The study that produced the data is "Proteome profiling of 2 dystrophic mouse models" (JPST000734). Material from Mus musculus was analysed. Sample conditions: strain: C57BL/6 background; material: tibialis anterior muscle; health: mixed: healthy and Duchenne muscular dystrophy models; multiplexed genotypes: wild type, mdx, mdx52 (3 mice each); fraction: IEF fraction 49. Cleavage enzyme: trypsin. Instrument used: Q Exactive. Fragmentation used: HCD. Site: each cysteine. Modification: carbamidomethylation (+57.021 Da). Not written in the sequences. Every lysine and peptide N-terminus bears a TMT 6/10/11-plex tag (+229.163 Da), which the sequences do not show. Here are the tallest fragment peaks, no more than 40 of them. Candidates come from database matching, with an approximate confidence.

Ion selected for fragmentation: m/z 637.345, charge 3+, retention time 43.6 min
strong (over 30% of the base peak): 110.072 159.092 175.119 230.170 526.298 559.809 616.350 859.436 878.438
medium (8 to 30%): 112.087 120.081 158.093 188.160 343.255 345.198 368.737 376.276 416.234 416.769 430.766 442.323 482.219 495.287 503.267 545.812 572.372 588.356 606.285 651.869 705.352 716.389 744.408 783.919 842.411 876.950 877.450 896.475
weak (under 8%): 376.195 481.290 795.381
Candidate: DASLQDWEFGKR - 0.99
Elemental formula: C80[13C]8H134N20[15N]2O25 | Share of listed intensity explained: 59% | Backbone bonds with an ion: 8 of 11 | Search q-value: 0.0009 | Protein match: 182 kDa tankyrase-1-binding protein (Tnks1bp1, P58871) | Location: 874-885 | Organism: Mus musculus | Measured neutral mass: 1909.013 Da | Residues the ladder does not order: W7-E8, F9-K11
Peak labels:
  112.087 Imm-R-NH3
  120.081 Imm-F
  158.093 y1-NH3
  159.092 Imm-W
  175.119 y1
  230.170 cleaved tag
  345.198 b1
  368.737 y4 2+
  416.234 b2
  503.267 b3
  526.298 y6 2+
  572.372 y3-NH3
  588.356 a4
  616.350 b4
  744.408 b5
  842.411 b6-NH3
  859.436 b6